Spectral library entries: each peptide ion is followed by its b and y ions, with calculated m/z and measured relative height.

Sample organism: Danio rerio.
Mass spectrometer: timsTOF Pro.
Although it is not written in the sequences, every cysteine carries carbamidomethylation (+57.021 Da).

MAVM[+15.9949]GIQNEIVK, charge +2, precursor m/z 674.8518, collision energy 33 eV
203.085/522[b2]  302.153/896[b3]  359.265/851[y3]  449.189/597[b4]
488.308/448[y4]  602.351/284[y5]  619.294/925[b6]  730.409/343[y6]
843.493/1000[y7]  900.515/642[y8]  990.438/492[b9]  1103.522/164[b10]

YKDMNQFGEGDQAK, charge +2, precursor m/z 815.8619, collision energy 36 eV
218.150/172[y2]  292.166/672[b2]  346.208/906[y3]  407.193/750[b3]
461.235/141[y4]  518.257/312[y5]  538.233/641[b4]  647.299/719[y6]
652.276/1000[b5]  704.321/953[y7]  780.334/875[b6]  851.389/422[y8]
927.403/844[b7]  979.448/375[y9]  1093.491/672[y10]  1170.488/141[b10]
1224.531/562[y11]  1285.515/188[b11]  1339.558/562[y12]

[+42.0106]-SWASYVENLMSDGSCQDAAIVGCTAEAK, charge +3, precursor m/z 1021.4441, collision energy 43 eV
218.150/580[y2]  316.129/536[b2]  387.166/710[b3]  474.198/797[b4]
519.277/130[y5]  637.262/188[b5]  667.324/565[y13²⁺]  679.308/522[y6]
736.329/855[y7]  736.330/768[b6]  747.340/1000[y14²⁺]  819.367/319[y16²⁺]
835.398/145[y8]  865.373/739[b7]  876.880/681[y17²⁺]  920.396/783[y18²⁺]
948.482/435[y9]  979.416/391[b8]  985.916/362[y19²⁺]  1019.519/159[y10]
1090.556/406[y11]  1092.500/130[b9]  1099.480/681[y21²⁺]  1164.001/884[y22²⁺]
1205.583/232[y12]  1223.540/159[b10]  1310.572/333[b11]

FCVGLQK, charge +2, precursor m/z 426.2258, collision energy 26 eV
275.171/285[y2]  308.106/423[b2]  388.255/374[y3]  445.277/1000[y4]
464.196/285[b4]  544.345/553[y5]  704.376/537[y6]

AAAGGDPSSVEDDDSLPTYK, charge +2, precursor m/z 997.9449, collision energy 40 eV
271.140/276[b4]  310.176/198[y2]  328.162/328[b5]  411.224/172[y3]
443.188/1000[b6]  508.277/388[y4]  540.241/103[b7]  621.361/164[y5]
627.273/207[b8]  708.393/164[y6]  714.305/250[b9]  813.374/190[b10]
938.447/86[y8]  1053.474/172[y9]  1182.516/216[y10]  1281.584/78[y11]
1552.701/95[y14]

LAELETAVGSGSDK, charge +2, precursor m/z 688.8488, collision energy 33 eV
262.140/500[y2]  314.171/1000[b3]  349.172/767[y3]  406.193/383[y4]
427.255/533[b4]  493.225/983[y5]  550.247/800[y6]  556.298/417[b5]
649.315/450[y7]  657.345/150[b6]  720.352/667[y8]  728.383/150[b7]
821.400/783[y9]  827.451/333[b8]  884.472/350[b9]  950.443/500[y10]
1063.527/300[y11]  1192.569/150[y12]

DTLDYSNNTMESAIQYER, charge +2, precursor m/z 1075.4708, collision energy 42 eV
304.162/398[y2]  330.166/398[b3]  445.193/571[b4]  467.225/1000[y3]
595.283/939[y4]  608.256/490[b5]  695.288/235[b6]  708.367/235[y5]
779.405/214[y6]  809.331/92[b7]  866.437/286[y7]  923.374/367[b8]
995.479/316[y8]  1024.422/92[b9]  1126.520/347[y9]  1155.462/133[b10]
1227.567/398[y10]  1284.505/275[b11]  1442.574/112[b13]  1542.685/163[y13]